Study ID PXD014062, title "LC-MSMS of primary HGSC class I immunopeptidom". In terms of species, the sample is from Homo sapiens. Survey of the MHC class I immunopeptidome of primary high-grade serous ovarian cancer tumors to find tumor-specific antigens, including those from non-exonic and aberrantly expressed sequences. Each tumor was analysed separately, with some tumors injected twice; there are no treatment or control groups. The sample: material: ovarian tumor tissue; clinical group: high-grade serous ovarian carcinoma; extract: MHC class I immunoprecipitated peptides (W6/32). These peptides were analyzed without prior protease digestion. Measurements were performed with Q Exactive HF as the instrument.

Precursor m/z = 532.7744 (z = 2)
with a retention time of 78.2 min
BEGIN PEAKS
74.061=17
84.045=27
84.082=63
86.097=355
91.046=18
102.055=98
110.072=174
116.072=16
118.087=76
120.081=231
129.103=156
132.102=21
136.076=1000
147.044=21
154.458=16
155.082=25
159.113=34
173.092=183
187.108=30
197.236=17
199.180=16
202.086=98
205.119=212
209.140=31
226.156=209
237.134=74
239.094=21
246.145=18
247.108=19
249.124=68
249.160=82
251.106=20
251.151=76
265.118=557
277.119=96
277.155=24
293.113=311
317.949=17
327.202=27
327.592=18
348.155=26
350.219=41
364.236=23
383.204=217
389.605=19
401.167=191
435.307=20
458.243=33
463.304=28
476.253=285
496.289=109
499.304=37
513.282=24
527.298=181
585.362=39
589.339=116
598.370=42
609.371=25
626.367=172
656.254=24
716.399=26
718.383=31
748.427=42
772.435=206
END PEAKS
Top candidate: YEYLLHVGA, 0.99
PTMs: none | Formula: C51H73N11O14 | Theoretical neutral mass: 1063.5338 Da | Precursor mass error: +0.4 ppm | Intensity explained: 56% | Cleavages seen: 5 of 8 | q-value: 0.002 | Precursor neutral mass: 1063.534 Da
Peak annotations: 84.045 = immonium E-H2O, 86.097 = immonium L/I, 102.055 = immonium E, 110.072 = immonium H, 136.076 = immonium Y, 209.140 = int. HV-CO, 237.134 = int. HV, 246.145 = y3, 249.160 = int. YL-CO, 251.151 = int. LH, 265.118 = a2, 277.155 = int. YL, 293.113 = b2, 350.219 = int. LHV, 364.236 = int. LLH, 383.204 = y4, 463.304 = int. LLHV, 496.289 = y5, 527.298 = int. YLLH, 609.371 = y6, 772.435 = y7